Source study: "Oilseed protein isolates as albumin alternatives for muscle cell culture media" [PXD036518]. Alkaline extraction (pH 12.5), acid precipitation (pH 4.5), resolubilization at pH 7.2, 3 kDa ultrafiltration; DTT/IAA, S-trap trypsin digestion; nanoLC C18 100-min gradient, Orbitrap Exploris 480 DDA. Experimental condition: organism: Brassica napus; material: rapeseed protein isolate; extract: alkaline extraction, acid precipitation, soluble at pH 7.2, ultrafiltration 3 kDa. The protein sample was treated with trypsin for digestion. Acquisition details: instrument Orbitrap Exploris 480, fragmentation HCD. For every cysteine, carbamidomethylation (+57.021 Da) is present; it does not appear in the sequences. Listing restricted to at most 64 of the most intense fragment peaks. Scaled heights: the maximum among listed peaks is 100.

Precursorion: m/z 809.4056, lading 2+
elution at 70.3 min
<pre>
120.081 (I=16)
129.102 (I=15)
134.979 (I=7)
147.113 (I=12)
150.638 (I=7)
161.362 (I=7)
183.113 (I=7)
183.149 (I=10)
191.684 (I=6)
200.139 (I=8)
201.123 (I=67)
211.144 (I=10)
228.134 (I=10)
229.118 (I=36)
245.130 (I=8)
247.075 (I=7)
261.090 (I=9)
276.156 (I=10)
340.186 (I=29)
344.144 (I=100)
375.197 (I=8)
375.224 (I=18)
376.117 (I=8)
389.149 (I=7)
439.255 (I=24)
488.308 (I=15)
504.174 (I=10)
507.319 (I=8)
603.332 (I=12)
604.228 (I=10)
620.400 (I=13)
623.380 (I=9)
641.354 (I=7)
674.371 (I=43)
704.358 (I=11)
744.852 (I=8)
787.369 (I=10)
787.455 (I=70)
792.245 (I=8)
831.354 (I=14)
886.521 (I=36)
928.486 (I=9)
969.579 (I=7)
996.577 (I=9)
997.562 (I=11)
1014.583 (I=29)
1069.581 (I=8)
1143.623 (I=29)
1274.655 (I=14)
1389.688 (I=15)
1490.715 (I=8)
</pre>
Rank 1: DLDMEQVIADIVEK
Conf.: confident, 99%
PTMs: none | Formula: C69H116N16O26S | Matched intensity: 72% | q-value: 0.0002 | Precursor neutral mass: 1616.797 Da
Identified fragments: y1 = 147.113 | y2 = 276.156 | y3 = 375.224 | y4 = 488.308 | y5 = 603.332 | y6 = 674.371 | y7 = 787.455 | y8 = 886.521 | y9 = 1014.583 | y10 = 1143.623 | y11 = 1274.655 | y12 = 1389.688 | b2 = 229.118 | b3 = 344.144 | b5 = 604.228 | b7 = 831.354 | y1-H2O = 129.102 | y9-H2O = 996.577 | y9-NH3 = 997.562 | a2 = 201.123 | internal-QV-CO = 200.139 | internal-QV = 228.134 | internal-DM = 247.075 | internal-ME = 261.090 | internal-DME = 376.117 | internal-MEQ = 389.149 | internal-DMEQ = 504.174